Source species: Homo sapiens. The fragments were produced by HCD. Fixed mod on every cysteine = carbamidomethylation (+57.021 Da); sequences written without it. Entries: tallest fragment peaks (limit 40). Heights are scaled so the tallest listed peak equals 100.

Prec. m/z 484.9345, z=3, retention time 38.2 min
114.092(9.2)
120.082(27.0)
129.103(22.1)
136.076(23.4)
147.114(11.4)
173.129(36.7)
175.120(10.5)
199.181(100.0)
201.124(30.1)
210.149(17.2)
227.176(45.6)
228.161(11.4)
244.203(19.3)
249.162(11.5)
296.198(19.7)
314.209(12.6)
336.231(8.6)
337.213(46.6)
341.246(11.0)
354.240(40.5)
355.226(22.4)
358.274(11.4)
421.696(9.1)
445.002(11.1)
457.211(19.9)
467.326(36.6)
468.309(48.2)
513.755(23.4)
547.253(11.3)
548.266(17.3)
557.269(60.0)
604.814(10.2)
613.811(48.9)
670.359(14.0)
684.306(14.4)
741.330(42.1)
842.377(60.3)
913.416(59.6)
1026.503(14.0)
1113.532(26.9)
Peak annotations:
m/z 199.181: a2
m/z 842.377: y8
m/z 557.269: y11^2
m/z 913.416: y9
m/z 613.811: y12^2
m/z 227.176: b2
m/z 741.330: y7
m/z 173.129: int(IS-28)
m/z 201.124: int(IS)
m/z 1113.532: y11
m/z 513.755: y10^2
m/z 457.211: y9^2
m/z 296.198: int(LIS-18)
m/z 548.266: y11-18^2
m/z 684.306: y6
m/z 1026.503: y10
m/z 670.359: y13^2
m/z 314.209: int(LIS)
m/z 547.253: y5
m/z 604.814: y12-18^2
m/z 421.696: y8^2
Best candidate: ILISLATGHREEGG (prob. 99%)
Modifications: none
Mass error: +5.8 ppm
Explained intensity: 63%
Source protein: Annexin A6 (ANXA6, P08133)
Position in protein: 500-513
Organism: Homo sapiens
Residues the ladder does not order: R10-G14